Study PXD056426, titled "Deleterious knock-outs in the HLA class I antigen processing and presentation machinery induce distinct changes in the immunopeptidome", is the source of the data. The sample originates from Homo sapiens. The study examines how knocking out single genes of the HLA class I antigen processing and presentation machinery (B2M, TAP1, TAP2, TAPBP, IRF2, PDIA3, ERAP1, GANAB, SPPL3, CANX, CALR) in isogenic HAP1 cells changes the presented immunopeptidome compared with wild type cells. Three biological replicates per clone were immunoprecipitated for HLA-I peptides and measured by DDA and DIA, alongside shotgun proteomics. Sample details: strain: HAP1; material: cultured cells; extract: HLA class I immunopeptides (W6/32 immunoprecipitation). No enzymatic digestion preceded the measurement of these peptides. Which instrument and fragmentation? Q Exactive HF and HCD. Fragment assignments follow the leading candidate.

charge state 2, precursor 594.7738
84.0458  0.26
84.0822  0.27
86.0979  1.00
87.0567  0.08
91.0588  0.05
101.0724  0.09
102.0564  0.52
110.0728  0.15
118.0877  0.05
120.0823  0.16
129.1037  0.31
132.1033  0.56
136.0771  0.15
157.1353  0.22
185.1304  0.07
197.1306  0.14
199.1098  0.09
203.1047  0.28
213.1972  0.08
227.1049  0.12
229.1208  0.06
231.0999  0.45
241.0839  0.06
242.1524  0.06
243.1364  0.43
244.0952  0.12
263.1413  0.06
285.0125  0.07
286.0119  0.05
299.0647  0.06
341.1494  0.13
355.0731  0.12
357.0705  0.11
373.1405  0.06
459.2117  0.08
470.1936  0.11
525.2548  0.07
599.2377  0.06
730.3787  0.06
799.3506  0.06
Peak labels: 84.0458 is imm E-H2O; 86.0979 is imm L/I; 87.0567 is imm N; 102.0564 is imm E; 132.1033 is y1; 199.1098 is PE-CO internal; 203.1047 is a2; 227.1049 is PE internal; 229.1208 is ID internal; 231.0999 is b2; 243.1364 is y2-H2O; 244.0952 is EN internal; 341.1494 is PEN internal; 373.1405 is ENE internal; 459.2117 is b4; 470.1936 is PENE internal; 599.2377 is PENEE internal; 799.3506 is b7
Best match: TEIDPENEEL [90%]
Mods: none; Chemical formula: C49H77N11O23; Theoretical neutral mass: 1187.5194 Da; Cleavages seen: 4 of 9; Source protein: A-kinase anchor protein 9 (AKAP9, Q99996); Species: Homo sapiens; Residues the ladder does not order: T1-E2, I3-D4, P5-N7